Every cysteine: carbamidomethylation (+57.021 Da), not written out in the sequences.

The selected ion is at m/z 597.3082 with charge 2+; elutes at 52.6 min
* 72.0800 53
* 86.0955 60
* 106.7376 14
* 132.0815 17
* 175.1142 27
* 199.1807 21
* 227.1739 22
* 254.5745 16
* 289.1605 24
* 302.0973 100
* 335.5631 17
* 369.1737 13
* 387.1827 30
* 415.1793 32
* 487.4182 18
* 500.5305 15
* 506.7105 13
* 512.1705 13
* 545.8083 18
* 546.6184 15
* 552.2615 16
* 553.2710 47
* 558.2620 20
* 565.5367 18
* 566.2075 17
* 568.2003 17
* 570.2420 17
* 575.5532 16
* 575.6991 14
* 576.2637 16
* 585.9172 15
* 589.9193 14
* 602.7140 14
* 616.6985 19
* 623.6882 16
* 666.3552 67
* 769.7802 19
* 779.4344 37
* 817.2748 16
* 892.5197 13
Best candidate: ADDIIISAGYR
Confidence: 90%
Other candidates: none close
Chemical formula: C52H84N14O18 | Mass error: -5.8 ppm | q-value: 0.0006 | From protein: AMP-dependent synthetase (acs, I3R3Z5) | Taxon: Haloferax mediterranei | Order not fixed by the main ion series: A1-D3, S7-R11
Peak labels:
* 72.0800 53 (n/a)
* 86.0955 60 (immonium L/I)
* 106.7376 14 (n/a)
* 132.0815 17 (n/a)
* 175.1142 27 (n/a)
* 199.1807 21 (n/a)
* 227.1739 22 (n/a)
* 254.5745 16 (n/a)
* 289.1605 24 (n/a)
* 302.0973 100 (b3+)
* 335.5631 17 (n/a)
* 369.1737 13 (n/a)
* 387.1827 30 (a4+)
* 415.1793 32 (b4+)
* 487.4182 18 (n/a)
* 500.5305 15 (n/a)
* 506.7105 13 (n/a)
* 512.1705 13 (n/a)
* 545.8083 18 (n/a)
* 546.6184 15 (n/a)
* 552.2615 16 (n/a)
* 553.2710 47 (y5+)
* 558.2620 20 (n/a)
* 565.5367 18 (n/a)
* 566.2075 17 (n/a)
* 568.2003 17 (n/a)
* 570.2420 17 (n/a)
* 575.5532 16 (n/a)
* 575.6991 14 (n/a)
* 576.2637 16 (n/a)
* 585.9172 15 (n/a)
* 589.9193 14 (n/a)
* 602.7140 14 (n/a)
* 616.6985 19 (n/a)
* 623.6882 16 (n/a)
* 666.3552 67 (y6+)
* 769.7802 19 (n/a)
* 779.4344 37 (y7+)
* 817.2748 16 (n/a)
* 892.5197 13 (y8+)

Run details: Derived from Haloferax mediterranei ATCC 33500. Experimental condition: strain: R-4 (ATCC 33500); material: membrane fraction (detergent micelles); genotype: wild type; treatment: anaerobic with 50 mM nitrate (denitrifying); time: 6 days anaerobic incubation; medium: 20% salt water with 0.5% yeast extract; extract: Triton X-100 solubilised membrane proteins; method: reversed-phase peptide LC, positive ESI QTOF, Auto MS/MS. Peptides were generated by digestion with trypsin. Fragmentation technique: CID.